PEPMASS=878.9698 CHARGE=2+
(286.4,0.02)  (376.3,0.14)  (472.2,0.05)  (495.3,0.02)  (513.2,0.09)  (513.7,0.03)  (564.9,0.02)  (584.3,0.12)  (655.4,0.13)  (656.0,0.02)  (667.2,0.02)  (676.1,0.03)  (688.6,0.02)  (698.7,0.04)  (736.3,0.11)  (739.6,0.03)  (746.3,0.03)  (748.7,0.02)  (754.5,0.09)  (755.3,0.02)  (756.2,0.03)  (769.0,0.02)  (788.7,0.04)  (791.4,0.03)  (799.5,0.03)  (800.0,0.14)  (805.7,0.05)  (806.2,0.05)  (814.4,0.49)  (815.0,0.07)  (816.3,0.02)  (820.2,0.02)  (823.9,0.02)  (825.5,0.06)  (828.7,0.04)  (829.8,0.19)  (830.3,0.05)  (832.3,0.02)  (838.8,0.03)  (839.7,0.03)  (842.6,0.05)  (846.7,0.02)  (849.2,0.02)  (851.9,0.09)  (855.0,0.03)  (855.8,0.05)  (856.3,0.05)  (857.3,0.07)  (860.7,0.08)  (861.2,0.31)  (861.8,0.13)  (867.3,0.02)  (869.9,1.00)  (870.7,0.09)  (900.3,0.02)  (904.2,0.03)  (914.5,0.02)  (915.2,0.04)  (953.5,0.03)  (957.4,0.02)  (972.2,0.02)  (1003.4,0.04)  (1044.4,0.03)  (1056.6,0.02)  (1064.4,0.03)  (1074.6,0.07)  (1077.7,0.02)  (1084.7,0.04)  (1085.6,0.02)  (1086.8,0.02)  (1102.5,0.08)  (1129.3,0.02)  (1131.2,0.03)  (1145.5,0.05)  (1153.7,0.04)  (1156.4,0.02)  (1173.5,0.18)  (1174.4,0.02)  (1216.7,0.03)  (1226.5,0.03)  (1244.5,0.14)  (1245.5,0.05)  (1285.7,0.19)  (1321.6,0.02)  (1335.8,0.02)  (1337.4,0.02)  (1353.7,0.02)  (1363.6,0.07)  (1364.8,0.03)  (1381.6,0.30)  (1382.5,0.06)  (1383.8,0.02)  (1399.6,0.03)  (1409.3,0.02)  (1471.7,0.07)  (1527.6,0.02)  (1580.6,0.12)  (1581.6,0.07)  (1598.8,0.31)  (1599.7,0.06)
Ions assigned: 376.3 y1, 472.2 b4, 513.2 y2, 584.3 y3, 655.4 y4, 676.1 b6, 736.3 y12^2 or y5-18, 754.5 y5, 755.3 y5 13C, 814.4 y13^2, 825.5 y6, 869.9 precursor-18^2, 915.2 b8-17, 953.5 y7, 1003.4 b9, 1102.5 b10, 1145.5 a11, 1156.4 b11-17, 1173.5 b11, 1174.4 b11 13C, 1226.5 b12-18, 1244.5 b12, 1245.5 b12 13C, 1285.7 y10, 1363.6 b13-18, 1364.8 b13-18 13C, 1381.6 b13, 1382.5 b13 13C, 1471.7 y12
Peptide: ERGEGFQQAVAAHK(tmt), 99%
PTMs: a TMT 6/10/11-plex tag on K14; Theoretical neutral mass: 1755.9219 Da; Explained intensity: 53%; Source protein: Ribose import binding protein RbsB (rbsB, P02925); Position in protein: 165-178; Neutral mass: 1755.925 Da

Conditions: Organism of origin: Escherichia coli. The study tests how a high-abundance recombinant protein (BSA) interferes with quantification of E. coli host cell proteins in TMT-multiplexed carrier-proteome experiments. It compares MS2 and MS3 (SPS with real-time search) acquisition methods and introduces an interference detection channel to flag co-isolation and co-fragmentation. Cleaved with trypsin. Data were collected with CID fragmentation on Orbitrap Fusion. Fragment masses are of low resolution, good to about 0.5 m/z.